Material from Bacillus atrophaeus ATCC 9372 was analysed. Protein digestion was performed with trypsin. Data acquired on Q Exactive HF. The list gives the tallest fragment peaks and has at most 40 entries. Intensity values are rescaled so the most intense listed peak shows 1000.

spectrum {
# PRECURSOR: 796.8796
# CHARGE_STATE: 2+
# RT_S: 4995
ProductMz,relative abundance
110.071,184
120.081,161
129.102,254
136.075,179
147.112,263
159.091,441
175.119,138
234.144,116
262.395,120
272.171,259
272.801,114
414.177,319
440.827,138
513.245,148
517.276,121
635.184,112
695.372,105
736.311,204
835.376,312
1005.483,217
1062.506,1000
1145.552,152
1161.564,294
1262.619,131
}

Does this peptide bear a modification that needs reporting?
No, none to report.

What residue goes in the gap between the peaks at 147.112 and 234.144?
Gap 87.032: serine (S), residue mass 87.032.

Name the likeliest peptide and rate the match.
GSWTVGGIVDNSADSK (99%)

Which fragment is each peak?
y_11 1062.51, immonium W 159.09, b_4-H2O 414.18, y_8 835.38, y_12 1161.56, y_1 147.11, y_1-H2O 129.10, y_10 1005.48, y_7 736.31, b_5-H2O 513.25, y_13 1262.62, y_2 234.14

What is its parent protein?
Uncharacterized protein (BATR1942_03655, A0ABM5LV06), residues 614 to 629.